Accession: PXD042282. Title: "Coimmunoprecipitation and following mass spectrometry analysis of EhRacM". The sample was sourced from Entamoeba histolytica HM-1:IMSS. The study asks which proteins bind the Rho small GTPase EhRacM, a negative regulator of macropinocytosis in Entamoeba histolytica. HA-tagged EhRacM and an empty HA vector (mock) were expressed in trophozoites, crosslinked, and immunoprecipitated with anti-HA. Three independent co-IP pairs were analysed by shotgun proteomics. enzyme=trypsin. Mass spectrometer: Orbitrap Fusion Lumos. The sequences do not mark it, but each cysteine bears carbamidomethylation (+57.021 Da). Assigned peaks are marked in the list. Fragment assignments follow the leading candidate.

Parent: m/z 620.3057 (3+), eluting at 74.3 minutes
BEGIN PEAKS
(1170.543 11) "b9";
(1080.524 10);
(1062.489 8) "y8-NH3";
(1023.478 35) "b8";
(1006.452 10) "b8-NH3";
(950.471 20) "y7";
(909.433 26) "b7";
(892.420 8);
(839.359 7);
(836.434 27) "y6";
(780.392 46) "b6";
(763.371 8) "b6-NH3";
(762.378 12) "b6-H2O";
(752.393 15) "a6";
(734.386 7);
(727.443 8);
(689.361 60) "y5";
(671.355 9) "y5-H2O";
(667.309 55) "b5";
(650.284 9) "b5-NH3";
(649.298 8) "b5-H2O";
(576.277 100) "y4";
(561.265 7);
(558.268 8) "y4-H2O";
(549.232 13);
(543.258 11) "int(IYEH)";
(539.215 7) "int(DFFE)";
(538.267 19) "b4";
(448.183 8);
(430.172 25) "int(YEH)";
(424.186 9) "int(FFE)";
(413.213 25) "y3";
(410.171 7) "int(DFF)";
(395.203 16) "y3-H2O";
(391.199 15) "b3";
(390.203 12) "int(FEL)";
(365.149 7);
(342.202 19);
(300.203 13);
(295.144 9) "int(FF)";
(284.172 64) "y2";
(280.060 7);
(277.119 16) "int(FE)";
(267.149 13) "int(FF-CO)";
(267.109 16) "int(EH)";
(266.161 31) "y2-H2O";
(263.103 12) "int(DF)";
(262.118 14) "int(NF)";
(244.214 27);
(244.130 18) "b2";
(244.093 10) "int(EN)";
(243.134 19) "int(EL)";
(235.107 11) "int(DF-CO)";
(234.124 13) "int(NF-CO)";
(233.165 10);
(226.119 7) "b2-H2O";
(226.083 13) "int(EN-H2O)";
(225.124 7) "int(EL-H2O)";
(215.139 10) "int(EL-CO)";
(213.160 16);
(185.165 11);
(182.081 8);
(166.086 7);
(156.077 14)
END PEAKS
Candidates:
1) KDFFELENFIYEHK (99%)
Modified residues: none | Chemical formula: C89H123N19O25 | Calculated mass: 1857.8938 Da | Error: +0.8 ppm | Backbone bonds with an ion: 11 of 13 | Protein: Uncharacterized protein (EHI_068710, C4LU61) | Observed mass: 1857.895 Da | Residues the ladder does not order: K1-D2, H13-K14